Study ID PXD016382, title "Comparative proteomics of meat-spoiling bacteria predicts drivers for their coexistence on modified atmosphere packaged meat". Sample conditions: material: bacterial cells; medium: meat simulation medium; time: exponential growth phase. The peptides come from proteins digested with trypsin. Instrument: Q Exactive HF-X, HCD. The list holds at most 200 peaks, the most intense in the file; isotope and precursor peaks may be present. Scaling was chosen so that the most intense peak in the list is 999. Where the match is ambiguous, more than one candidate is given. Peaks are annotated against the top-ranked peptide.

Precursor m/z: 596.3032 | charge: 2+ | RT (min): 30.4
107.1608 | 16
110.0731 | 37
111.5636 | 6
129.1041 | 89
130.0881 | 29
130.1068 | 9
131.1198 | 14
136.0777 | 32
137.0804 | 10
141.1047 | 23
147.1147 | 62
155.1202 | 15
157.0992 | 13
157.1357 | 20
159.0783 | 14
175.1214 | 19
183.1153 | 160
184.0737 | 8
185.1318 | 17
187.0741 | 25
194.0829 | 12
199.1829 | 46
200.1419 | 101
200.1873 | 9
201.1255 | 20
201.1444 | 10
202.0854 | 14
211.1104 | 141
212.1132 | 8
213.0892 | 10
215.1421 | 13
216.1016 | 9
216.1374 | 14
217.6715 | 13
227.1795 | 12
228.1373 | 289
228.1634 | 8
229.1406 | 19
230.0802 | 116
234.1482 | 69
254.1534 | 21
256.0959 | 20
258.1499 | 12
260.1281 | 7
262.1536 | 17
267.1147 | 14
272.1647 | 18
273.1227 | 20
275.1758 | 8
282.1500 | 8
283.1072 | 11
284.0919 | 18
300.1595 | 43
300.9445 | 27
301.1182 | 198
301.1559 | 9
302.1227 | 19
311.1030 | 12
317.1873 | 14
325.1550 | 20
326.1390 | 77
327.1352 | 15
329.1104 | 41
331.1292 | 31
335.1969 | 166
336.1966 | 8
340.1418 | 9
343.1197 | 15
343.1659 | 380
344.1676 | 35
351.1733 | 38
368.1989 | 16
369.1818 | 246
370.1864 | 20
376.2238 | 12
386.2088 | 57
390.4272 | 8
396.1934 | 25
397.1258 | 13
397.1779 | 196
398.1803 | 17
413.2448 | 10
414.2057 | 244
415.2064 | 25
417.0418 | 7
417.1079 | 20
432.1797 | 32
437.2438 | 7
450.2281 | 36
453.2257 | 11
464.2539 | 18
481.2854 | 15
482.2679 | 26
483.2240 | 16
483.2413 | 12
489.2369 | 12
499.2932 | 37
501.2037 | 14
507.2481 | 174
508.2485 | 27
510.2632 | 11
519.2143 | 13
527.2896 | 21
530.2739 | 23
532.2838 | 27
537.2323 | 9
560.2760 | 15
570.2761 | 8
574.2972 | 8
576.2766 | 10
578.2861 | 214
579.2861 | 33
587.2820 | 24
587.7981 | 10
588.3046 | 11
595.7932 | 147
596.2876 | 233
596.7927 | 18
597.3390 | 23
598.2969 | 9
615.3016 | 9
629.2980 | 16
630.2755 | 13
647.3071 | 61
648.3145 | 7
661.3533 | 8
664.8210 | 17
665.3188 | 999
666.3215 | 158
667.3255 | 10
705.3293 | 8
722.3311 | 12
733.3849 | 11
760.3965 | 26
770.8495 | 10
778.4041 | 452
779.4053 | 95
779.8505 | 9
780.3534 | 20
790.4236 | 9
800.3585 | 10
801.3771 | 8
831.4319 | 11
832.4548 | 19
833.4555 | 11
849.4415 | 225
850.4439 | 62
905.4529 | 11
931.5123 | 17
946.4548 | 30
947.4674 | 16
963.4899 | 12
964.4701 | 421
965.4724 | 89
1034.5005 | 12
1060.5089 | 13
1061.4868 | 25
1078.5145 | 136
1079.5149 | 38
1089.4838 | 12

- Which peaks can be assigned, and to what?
  147.1147 y1 +K, 234.1482 y2 +S, 335.1969 y3 +T, 450.2281 y4 +D, 507.2481 y5 +G, 578.2861 y6 +A, 665.3188 y7 +S, 778.4041 y8 +I, 849.4415 y9 +A, 964.4701 y10 +D, 1078.5145 y11 +N, 228.1373 b2 +LN, 343.1659 b3 +D, 414.2057 b4 +A, 527.2896 b5 +I, 129.1041 y1-H2O, 130.0881 y1-NH3, 216.1374 y2-H2O, 317.1873 y3-H2O, 489.2369 y5-H2O, 560.2760 y6-H2O, 647.3071 y7-H2O, 760.3965 y8-H2O, 831.4319 y9-H2O, 946.4548 y10-H2O, 1060.5089 y11-H2O, 1061.4868 y11-NH3, 211.1104 b2-NH3, 325.1550 b3-H2O, 326.1390 b3-NH3, 396.1934 b4-H2O, 397.1779 b4-NH3, 510.2632 b5-NH3, 200.1419 a2, 386.2088 a4, 499.2932 a5, 157.1357 int(AI-CO), 159.0783 int(SA), 183.1153 int(IS-H2O), 185.1318 int(AI), 187.0741 int(DA), 201.1255 int(IS), 202.0854 int(ND-CO), 216.1016 int(SAG), 230.0802 int(ND), 254.1534 int(AIS-H2O), 272.1647 int(AIS), 300.1595 int(DAI), 301.1182 int(NDA), 331.1292 int(SAGD), 130.1068 y1-H2O iso1, 201.1444 a2 iso1, 212.1132 b2-NH3 iso1, 229.1406 b2 iso1, 302.1227 int(NDA) iso1, 336.1966 y3 iso1, 344.1676 b3 iso1, 398.1803 b4-NH3 iso1, 415.2064 b4 iso1, 508.2485 y5 iso1, 579.2861 y6 iso1, 648.3145 y7-H2O iso1, 666.3215 y7 iso1, 667.3255 y7 iso2, 779.4053 y8 iso1, 850.4439 y9 iso1, 965.4724 y10 iso1, 1079.5149 y11 iso1

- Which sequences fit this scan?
  * LNDAISAGDTSK | 99%

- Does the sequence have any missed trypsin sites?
  No.

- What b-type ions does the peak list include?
  b2, b3, b4 and b5.

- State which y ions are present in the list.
  y1, y2, y3, y4, y5, y6, y7, y8, y9, y10 and y11.

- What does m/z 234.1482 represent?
  Ion y2 is the peak at m/z 234.1482: the last 2 residues (SK), charge 1+.